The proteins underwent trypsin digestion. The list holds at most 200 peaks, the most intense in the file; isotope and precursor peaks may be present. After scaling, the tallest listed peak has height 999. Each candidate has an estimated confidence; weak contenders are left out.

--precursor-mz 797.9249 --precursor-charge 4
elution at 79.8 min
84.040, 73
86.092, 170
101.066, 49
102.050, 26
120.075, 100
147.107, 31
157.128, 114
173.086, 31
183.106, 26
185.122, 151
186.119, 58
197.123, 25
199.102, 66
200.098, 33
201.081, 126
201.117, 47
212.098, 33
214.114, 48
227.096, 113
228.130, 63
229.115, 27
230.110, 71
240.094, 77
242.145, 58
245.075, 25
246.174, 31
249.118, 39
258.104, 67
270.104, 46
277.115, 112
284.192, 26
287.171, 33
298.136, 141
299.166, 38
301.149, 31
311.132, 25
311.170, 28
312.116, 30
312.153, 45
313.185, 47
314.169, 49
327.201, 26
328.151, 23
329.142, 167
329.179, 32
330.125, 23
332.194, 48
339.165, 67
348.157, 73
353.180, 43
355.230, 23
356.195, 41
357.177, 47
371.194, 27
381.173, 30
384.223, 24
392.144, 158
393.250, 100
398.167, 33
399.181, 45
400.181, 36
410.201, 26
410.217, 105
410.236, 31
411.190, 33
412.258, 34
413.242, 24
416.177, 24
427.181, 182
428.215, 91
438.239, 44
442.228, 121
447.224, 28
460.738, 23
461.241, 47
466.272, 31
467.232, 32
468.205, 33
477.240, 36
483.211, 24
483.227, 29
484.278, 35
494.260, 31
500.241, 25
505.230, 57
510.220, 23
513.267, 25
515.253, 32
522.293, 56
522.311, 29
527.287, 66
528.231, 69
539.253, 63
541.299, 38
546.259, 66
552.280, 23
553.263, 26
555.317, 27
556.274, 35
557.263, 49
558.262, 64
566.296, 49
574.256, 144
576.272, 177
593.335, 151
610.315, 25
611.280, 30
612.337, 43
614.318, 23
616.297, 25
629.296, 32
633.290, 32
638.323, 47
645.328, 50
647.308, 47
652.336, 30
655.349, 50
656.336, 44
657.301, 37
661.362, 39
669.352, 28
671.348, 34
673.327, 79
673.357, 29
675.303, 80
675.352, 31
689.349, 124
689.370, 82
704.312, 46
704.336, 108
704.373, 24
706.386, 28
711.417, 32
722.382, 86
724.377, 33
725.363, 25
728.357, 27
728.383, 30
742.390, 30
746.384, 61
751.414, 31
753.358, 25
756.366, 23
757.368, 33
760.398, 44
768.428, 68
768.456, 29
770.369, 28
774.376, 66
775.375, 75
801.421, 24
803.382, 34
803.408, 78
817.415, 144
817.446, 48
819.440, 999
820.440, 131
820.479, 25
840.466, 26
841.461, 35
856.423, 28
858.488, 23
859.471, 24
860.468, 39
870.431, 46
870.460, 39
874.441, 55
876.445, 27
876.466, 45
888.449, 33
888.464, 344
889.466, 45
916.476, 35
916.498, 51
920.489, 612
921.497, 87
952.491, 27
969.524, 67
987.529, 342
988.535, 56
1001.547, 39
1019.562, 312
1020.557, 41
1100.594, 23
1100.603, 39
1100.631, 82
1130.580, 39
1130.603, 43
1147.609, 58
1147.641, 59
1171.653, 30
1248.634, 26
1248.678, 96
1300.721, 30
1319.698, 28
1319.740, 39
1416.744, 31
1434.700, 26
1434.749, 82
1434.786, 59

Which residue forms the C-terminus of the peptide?
Lysine, K.

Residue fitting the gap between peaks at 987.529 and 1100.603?
Delta = 113.074; match: leucine or isoleucine (L/I) (residue mass 113.084).

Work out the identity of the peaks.
393.250 is y3; 522.293 is y4; 593.335 is y5; 722.382 is y6; 819.440 is y7; 410.217 is y7^2; 920.489 is y8; 460.738 is y8^2; 1019.562 is y9; 1147.609 is y10; 1319.698 is y12; 1434.700 is y13; 332.194 is b3; 461.241 is b4; 576.272 is b5; 689.349 is b6; 817.415 is b7; 888.464 is b8; 987.529 is b9; 1100.603 is b10; 1171.653 is b11; 704.373 is y6-18; 353.180 is y6-17^2; 801.421 is y7-18; 1001.547 is y9-18; 1130.580 is y10-17; 558.262 is b5-18; 671.348 is b6-18; 870.431 is b8-18; 969.524 is b9-18; 661.362 is a6; 328.151 is internal-TPE; 348.157 is internal-AEF; 356.195 is internal-QLN; 357.177 is internal-DIQ; 371.194 is internal-EQL; 412.258 is internal-IQAV; 413.242 is internal-VIAE; 428.215 is internal-DIQA; 505.230 is internal-LFED; 574.256 is internal-PEAEF; 673.327 is internal-PEAEFV; 820.440 is y7+i; 889.466 is b8+i; 921.497 is y8+i; 988.535 is b9+i; 1020.557 is y9+i

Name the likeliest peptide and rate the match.
ALFEDIQAVIAEQLNVDTAQVTPEAEFVK
Reliability: 0.99